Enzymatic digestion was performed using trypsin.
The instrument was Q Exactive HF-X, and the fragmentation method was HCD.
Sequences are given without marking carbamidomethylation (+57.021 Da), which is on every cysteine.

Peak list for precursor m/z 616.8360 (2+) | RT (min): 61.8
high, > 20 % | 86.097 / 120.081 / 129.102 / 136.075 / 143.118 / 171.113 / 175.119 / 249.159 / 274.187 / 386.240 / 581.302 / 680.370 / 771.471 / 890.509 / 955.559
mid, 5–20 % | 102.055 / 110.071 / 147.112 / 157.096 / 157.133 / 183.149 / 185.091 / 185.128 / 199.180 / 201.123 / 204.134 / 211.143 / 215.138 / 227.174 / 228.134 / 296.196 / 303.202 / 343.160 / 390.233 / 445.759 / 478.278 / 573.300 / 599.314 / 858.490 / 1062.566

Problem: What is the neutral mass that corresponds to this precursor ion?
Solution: A neutral mass of 1231.657 Da follows from (m/z − 1.00728) × 2.

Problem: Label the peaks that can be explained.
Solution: 86.097: imm(L/I) | 143.118: a2 | 136.075: imm(Y) | 890.509: y8 | 175.119: y1 | 171.113: b2 | 581.302: y5 | 680.370: y6 | 211.143: internal-PL | 183.149: internal-PL-CO | 1062.566: y10 | 445.759: y8 2+ | 228.134: b3 | 343.160: b4

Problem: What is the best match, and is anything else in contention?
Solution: GIGDPLVATYAR
Assignment confidence: near certain